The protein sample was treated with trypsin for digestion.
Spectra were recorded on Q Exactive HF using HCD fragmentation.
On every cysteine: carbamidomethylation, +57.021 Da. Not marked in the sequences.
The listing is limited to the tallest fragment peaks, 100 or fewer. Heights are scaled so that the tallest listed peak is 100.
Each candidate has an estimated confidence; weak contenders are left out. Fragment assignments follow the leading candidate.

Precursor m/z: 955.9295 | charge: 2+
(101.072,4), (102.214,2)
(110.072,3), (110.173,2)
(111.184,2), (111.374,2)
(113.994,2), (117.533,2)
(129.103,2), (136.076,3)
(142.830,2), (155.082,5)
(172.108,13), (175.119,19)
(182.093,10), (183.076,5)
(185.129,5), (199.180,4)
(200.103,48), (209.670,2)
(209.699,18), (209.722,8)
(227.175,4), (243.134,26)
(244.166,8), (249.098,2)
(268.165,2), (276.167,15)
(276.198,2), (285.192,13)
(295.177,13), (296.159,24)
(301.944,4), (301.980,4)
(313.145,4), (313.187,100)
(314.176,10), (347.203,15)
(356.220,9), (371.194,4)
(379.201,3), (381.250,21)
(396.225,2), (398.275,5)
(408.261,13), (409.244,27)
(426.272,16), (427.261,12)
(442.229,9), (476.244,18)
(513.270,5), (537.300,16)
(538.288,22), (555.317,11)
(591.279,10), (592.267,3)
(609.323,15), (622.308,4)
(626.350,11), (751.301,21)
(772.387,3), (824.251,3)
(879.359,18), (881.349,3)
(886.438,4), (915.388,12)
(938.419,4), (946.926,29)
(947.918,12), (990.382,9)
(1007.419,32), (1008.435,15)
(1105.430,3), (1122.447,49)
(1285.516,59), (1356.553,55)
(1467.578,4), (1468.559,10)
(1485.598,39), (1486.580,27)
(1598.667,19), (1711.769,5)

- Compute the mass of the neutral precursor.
  (m/z − 1.00728) × 2 = 1909.844 Da.

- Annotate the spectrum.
  175.12 [y1], 276.17 [y2], 347.20 [y3], 476.24 [y4], 591.28 [y5], 751.30 [y6], 879.36 [y7], 1007.42 [y8], 1122.45 [y9], 1285.52 [y10], 1356.55 [y11], 1485.60 [y12], 1598.67 [y13], 1711.77 [y14], 200.10 [b2], 313.19 [b3], 426.27 [b4], 555.32 [b5], 626.35 [b6], 990.38 [y8-17], 1105.43 [y9-17], 1467.58 [y12-18], 1468.56 [y12-17], 182.09 [b2-18], 183.08 [b2-17], 295.18 [b3-18], 296.16 [b3-17], 408.26 [b4-18], 409.24 [b4-17], 537.30 [b5-18], 538.29 [b5-17], 609.32 [b6-17], 772.39 [b7-17], 886.44 [b8-18], 101.07 [a1], 172.11 [a2], 285.19 [a3], 398.28 [a4], 946.93 [parent-18^2], 185.13 [int(AL)], 199.18 [int(LL-28)], 227.18 [int(LL)], 243.13 [int(LE)], 356.22 [int(LLE)], 136.08 [immonium Y]

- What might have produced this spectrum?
  QALLEAYDQQCDEATR (0.99)

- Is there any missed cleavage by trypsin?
  There are none.

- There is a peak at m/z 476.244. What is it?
  That peak, m/z 476.244, is y4: the last 4 residues (EATR), charge 1+.